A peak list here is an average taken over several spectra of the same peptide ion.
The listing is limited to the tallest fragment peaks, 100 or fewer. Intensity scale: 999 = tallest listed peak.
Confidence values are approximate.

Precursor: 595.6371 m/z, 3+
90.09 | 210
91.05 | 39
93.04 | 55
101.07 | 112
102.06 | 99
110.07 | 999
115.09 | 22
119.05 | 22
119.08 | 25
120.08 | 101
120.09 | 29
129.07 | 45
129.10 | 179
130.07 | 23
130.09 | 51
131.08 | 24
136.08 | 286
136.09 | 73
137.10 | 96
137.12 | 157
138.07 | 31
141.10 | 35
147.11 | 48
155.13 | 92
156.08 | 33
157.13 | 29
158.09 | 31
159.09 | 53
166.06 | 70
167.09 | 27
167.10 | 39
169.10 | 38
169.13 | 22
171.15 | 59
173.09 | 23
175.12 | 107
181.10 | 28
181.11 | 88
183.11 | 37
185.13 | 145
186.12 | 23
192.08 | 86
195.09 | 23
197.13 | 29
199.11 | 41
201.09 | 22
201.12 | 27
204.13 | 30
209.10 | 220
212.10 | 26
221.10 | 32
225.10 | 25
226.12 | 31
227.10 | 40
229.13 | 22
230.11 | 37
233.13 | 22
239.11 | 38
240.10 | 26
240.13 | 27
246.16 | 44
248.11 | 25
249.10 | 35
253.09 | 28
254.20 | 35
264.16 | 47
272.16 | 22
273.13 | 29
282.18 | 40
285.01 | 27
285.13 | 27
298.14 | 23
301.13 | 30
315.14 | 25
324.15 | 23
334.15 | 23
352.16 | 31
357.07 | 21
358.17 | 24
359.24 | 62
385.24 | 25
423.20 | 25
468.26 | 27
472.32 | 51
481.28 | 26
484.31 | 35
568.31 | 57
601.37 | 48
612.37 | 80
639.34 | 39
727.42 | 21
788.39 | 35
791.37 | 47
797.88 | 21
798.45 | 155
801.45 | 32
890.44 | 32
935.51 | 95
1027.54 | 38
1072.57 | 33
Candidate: AHTQQFHHWQVLSR(+10), probability 0.99
Modified residues: a heavy SILAC label on R14
Elemental formula: C74[13C]6H115N23[15N]4O20
Theoretical neutral mass: 1783.8894 Da
Matched intensity: 37%
Order taken from the database: A1-H2, T3-F6
Peak identities: 110.07 H immonium, 209.10 b2, 798.45 y6, 185.13 y1, 101.07 Q immonium, 120.08 F immonium, 935.51 y7, 181.11 a2, 612.37 y5, 159.09 W immonium, 484.31 y4, 1072.57 y8, 468.26 y7²⁺, 385.24 y3, 358.17 internal TQQ, 272.16 y2

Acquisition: Species of origin: Escherichia coli. Fragmentation method: HCD.